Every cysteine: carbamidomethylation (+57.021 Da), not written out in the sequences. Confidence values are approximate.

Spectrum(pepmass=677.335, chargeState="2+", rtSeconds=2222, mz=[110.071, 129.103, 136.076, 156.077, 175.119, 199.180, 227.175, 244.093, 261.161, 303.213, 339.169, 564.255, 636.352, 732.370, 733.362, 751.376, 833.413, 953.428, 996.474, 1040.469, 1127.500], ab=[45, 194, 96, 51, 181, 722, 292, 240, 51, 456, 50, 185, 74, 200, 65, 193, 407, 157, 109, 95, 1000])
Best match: IISSSDDAFDKR
Match confidence: 99%
Other candidates: none
Modified residues: none
Precursor neutral mass: 1352.655 Da
Residues the ladder does not order: S5-D6, A8-D10
Ions assigned: 175.12 -> y1; 199.18 -> a2; 227.18 -> b2; 303.21 -> y2; 564.26 -> y10++; 636.35 -> y5; 733.36 -> y6-H2O; 751.38 -> y6; 953.43 -> y8; 1040.47 -> y9; 1127.50 -> y10

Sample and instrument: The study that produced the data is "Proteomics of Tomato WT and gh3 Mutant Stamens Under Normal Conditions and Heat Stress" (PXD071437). Organism: Solanum lycopersicum. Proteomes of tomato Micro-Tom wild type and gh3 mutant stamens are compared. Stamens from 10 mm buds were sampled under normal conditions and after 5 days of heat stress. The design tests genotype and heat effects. Experimental condition: strain: Micro-Tom; material: stamens from 10 mm floral buds. Digestion of the proteins employed trypsin. Mass spectrometer used: Q Exactive.